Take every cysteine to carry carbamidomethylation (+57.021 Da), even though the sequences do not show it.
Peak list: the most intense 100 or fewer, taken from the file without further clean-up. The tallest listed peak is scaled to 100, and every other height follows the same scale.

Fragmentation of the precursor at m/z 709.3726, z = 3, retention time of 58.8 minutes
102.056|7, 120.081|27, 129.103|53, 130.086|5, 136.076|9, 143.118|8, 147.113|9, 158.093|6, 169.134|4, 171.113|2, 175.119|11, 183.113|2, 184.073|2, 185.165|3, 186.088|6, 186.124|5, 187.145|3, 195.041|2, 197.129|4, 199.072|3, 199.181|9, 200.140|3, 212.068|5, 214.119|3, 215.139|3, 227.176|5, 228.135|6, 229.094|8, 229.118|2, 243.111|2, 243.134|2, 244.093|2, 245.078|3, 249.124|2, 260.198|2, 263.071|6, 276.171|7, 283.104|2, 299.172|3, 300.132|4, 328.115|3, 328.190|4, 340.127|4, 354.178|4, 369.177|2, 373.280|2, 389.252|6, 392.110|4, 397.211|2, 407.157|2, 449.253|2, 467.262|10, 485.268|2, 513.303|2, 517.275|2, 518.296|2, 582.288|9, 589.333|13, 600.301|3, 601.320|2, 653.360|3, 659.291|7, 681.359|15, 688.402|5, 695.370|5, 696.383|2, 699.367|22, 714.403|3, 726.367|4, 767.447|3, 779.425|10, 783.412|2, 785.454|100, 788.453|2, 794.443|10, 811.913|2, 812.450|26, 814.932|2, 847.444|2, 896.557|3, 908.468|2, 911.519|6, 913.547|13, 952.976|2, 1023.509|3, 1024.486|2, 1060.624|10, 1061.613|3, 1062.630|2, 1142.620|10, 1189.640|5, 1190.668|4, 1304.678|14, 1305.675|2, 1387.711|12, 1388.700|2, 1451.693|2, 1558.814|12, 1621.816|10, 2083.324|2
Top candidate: LLEKETIEFDEYNEIIK (confidence 90%)
Theoretical neutral mass: 2125.0831 Da
Error: +6.1 ppm
Protein: ATP-dependent zinc metalloprotease FtsH (ftsH, A0A0B7GPU4)
Location: 628-644
Measured neutral mass: 2125.096 Da
Order not fixed by the main ion series: E3-T6, I7-F9, Y12-E14
Peak annotations: Imm-E (102.056), Imm-F (120.081), y(1)-H2O (129.103), y(1)-NH3 (130.086), Imm-Y (136.076), y(1) (147.113), y(3)++ (187.145), a(2) (199.181), b(2) (227.176), y(2) (260.198), y(3) (373.280), b(6)-H2O (696.383), b(6) (714.403), y(6) (779.425), y(7) (908.468), y(8) (1023.509)
Further peaks fit a co-eluting peptide: EGGKIDVLVNNAGIM[Oxidation]DEFKPVAEITR/4 at m/z 708.62, with y(1) (175.119), b(3) (244.093), y(3) (389.252), y(4) (518.296), y(5) (589.333), b(6) (600.301), y(6) (688.402), b(7) (699.367), y(7) (785.454), b(8) (812.450), b(9) (911.519), y(8) (913.547), y(11) (1304.678)

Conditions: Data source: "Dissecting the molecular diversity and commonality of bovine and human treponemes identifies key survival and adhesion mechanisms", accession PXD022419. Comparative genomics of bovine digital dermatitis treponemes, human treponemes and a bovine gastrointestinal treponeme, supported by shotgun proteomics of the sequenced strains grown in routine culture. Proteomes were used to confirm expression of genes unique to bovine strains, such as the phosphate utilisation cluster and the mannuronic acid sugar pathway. Sample conditions: material: cell pellet. Protease: trypsin. Data were collected on Q Exactive.